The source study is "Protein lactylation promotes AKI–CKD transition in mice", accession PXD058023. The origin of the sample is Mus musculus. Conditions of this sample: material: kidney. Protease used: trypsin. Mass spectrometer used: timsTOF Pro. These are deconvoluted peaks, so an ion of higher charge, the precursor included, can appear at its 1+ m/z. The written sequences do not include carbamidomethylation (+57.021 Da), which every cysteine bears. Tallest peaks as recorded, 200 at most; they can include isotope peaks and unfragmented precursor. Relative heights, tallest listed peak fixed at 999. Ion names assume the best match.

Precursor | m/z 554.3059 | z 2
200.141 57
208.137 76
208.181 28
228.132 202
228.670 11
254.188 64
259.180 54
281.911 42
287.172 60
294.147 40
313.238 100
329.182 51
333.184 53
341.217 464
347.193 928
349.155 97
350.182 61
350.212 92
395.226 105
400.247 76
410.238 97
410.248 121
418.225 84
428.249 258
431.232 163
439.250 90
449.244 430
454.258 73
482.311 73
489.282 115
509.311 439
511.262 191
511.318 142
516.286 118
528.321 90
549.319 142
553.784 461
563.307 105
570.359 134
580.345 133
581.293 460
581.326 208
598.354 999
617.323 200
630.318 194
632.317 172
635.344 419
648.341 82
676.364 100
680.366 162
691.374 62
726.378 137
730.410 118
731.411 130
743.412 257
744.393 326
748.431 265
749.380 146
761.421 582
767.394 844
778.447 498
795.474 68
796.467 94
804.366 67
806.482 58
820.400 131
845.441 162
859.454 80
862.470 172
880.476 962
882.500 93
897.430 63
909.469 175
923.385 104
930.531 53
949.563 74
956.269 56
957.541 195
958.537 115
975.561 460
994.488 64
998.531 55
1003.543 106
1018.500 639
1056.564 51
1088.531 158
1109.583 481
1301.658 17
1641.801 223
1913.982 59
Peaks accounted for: 347.19 y2+, 581.29 y4+, 680.37 y5+, 767.39 y6+, 880.48 y7+, 228.13 b2+, 341.22 b3+, 428.25 b4+, 598.35 b6+, 761.42 b7+, 975.56 b8+, 329.18 y2-H2O+, 749.38 y6-H2O+, 862.47 y7-H2O+, 410.24 b4-H2O+, 509.31 b5-H2O+, 580.35 b6-H2O+, 581.33 b6-NH3+, 743.41 b7-H2O+, 744.39 b7-NH3+, 957.54 b8-H2O+, 200.14 a2+, 570.36 a6+, 958.54 b8-H2O+ 13C
Assignment: NLLSVAYK[hydroxyisobutyryl]N, 90%
Error: +0.1 ppm
Intensity explained: 49%
Bonds covered: 7 of 8
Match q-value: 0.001
Termini: one end was not made by the enzyme
Order not fixed by the main ion series: N1-L2